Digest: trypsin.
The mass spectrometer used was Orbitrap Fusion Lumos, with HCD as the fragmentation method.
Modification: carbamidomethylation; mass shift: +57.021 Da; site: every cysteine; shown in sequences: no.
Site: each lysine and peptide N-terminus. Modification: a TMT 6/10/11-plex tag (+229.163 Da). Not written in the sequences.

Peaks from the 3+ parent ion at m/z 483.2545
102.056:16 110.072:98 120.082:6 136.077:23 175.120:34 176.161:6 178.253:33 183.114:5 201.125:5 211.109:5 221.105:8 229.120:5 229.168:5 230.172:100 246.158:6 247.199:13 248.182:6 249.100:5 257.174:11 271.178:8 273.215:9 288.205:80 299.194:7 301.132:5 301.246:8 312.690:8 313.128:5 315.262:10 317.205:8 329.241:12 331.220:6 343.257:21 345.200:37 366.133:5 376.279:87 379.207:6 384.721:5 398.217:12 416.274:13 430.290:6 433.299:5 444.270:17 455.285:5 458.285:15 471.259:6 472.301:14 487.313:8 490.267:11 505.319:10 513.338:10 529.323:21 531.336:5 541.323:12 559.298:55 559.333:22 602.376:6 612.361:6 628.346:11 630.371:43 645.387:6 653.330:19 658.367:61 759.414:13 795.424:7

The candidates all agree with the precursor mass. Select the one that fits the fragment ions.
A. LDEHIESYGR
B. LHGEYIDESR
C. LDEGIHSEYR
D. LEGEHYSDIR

Choice D, LEGEHYSDIR. Ion types: b and y; matched: 3 for A, 2 for B, 3 for C and 10 for D.

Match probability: 0.99
What each peak is: 102.056 is imm E; 110.072 is imm H; 136.077 is imm Y; 175.120 is y1+; 230.172 is cleaved tag; 271.178 is y2-NH3+; 288.205 is y2+; 315.262 is a1+; 343.257 is b1+; 366.133 is internal YSD; 398.217 is b5++; 472.301 is b2+; 490.267 is y4+; 529.323 is b3+; 630.371 is a4+; 653.330 is y5+; 658.367 is b4+; 795.424 is b5+